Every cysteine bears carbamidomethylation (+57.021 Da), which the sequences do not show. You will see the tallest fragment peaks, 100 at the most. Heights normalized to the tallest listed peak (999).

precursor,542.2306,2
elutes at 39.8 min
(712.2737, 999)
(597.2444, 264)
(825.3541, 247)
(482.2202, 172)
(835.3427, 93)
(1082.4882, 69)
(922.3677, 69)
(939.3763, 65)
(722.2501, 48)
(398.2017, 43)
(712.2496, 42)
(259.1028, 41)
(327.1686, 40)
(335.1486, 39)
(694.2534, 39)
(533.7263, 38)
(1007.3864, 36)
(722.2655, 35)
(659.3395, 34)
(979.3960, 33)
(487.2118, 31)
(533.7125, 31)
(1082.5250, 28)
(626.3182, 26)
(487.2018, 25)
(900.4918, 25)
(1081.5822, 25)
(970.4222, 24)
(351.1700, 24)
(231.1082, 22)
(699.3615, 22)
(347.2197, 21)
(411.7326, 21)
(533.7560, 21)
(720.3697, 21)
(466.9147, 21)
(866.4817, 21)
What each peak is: 335.1486 = y2 +CR, 482.2202 = y3 +F, 597.2444 = y4 +D, 712.2737 = y5 +D, 825.3541 = y6 +I, 259.1028 = b3 +SGN, 487.2118 = b5 +ID, 694.2534 = y5-H2O, 922.3677 = y7-NH3, 979.3960 = y8-NH3, 231.1082 = a3, 533.7125 = parent-NH3++
Assignment: SGNIDDFCR
Estimated confidence: almost certain
Other contenders: nothing close
Modifications: only the fixed ones; Molecular formula: C43H66N14O17S; Calculated monoisotopic mass: 1082.4451 Da; Mass error: +1.4 ppm; Explained intensity: 70%; Residues whose order the peaks leave open: S1-N3, C8-R9

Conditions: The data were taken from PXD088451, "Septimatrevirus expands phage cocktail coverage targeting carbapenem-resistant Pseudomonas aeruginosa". Proteins were subjected to digestion with trypsin. Data acquired on timsTOF HT.